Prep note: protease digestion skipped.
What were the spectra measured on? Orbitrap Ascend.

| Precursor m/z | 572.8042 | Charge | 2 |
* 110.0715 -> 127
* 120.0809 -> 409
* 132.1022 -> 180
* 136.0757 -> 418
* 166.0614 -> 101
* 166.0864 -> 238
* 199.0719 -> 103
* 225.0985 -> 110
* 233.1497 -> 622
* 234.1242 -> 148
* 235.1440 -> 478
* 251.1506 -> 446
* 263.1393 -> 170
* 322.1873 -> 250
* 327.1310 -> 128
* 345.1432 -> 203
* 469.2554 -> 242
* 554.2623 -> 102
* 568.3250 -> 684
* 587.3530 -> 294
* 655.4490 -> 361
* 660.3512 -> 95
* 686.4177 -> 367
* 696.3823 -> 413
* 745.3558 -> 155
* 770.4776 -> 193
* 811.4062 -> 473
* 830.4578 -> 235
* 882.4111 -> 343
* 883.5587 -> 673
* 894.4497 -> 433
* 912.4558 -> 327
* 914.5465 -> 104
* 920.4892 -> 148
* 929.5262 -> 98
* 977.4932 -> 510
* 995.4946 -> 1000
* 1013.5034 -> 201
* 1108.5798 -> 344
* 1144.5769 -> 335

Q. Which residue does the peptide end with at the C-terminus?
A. L/I, that is, leucine or isoleucine.

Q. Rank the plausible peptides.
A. IHAFVQDTTL (99%)

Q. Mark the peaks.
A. 132.10 is y1; 233.15 is y2; 894.45 is y8; 251.15 is b2; 322.19 is b3; 469.26 is b4; 568.33 is b5; 696.38 is b6; 811.41 is b7; 912.46 is b8; 1013.50 is b9; 995.49 is b9-H2O; 327.13 is internal QDT-H2O; 345.14 is internal QDT; 110.07 is imm(H); 120.08 is imm(F)

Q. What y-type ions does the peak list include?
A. y1, y2 and y8.